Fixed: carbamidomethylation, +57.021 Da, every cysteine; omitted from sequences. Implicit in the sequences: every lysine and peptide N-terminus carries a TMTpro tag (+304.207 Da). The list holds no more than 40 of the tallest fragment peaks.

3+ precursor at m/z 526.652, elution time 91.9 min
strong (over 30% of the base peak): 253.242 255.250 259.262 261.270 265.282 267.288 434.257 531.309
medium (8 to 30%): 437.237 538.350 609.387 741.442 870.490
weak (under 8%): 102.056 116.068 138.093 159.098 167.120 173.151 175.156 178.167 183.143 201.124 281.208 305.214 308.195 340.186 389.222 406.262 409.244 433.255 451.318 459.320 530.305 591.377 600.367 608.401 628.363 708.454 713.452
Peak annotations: 451.318 -> y1 +K, 538.350 -> y2 +S, 609.387 -> y3 +A, 708.454 -> y4 +V, 434.257 -> b1 +E, 531.309 -> b2 +P, 628.363 -> b3 +P, 741.442 -> b4 +L, 870.490 -> b5 +E, 591.377 -> y3-H2O, 406.262 -> a1, 600.367 -> a3, 713.452 -> a4, 308.195 -> int PPL, 340.186 -> int PLE, 437.237 -> int PPLE, 102.056 -> imm(E), 305.214 -> whole tag
Assignment: EPPLEVASK
Estimated confidence: almost certain
Modifications: only the fixed ones
Share of listed intensity explained: 29%
Bond coverage: 8 of 8
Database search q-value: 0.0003
Source protein: Sorbitol dehydrogenase (Sord, G3H0S4)
Residues: 227-235
Residues whose order the peaks leave open: none

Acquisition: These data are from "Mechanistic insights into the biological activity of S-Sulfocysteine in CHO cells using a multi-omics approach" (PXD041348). Derived from Cricetulus griseus. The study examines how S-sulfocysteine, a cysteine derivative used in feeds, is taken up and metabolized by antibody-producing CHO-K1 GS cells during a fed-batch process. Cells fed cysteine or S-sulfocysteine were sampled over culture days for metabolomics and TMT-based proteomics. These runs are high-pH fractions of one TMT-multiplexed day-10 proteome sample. Sample details: run type: fraction series; strain: CHO-K1 GS; material: cells; extract: tryptic peptides, high pH reversed-phase fraction; fraction: fraction 2. Peptides were generated by digestion with trypsin. Analysis was carried out on timsTOF Pro.